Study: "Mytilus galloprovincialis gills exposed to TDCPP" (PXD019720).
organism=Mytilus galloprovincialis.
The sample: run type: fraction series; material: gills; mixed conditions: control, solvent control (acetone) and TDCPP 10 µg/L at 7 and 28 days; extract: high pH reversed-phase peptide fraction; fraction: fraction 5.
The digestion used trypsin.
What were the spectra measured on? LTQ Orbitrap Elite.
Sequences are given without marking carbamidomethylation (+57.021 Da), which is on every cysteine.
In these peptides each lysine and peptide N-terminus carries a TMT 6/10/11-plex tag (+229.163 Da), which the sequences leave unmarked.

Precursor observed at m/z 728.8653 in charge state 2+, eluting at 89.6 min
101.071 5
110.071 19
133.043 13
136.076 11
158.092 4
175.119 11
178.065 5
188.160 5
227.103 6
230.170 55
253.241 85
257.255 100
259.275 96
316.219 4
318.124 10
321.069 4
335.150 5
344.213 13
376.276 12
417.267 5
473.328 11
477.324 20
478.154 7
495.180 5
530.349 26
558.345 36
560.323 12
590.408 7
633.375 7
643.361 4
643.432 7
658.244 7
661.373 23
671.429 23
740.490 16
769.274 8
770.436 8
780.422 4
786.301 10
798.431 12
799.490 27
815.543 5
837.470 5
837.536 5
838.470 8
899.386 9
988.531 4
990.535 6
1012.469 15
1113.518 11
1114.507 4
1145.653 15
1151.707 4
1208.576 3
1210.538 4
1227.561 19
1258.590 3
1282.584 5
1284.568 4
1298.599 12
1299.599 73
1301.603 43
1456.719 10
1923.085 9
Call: NTLIQYCCR (secure, 99%)
Modified residues: only the fixed ones
Chemical formula: C58[13C]4H102N17[15N]O18S2
Calculated monoisotopic mass: 1455.7165 Da
Matched peaks:
ion	m/z
y1	175.12
y2	335.15
y3	495.18
y4	658.24
y5	786.30
y6	899.39
y7	1012.47
y8	1113.52
b1	344.21
b3	558.35
b4	671.43
b5	799.49
y1-NH3	158.09
y2-NH3	318.12
y3-NH3	478.15
y5-NH3	769.27
a1	316.22
a2	417.27
a3	530.35
a4	643.43
prec	1456.72
immonium Q	101.07
immonium C(cam)	133.04
immonium Y	136.08
cleaved tag	230.17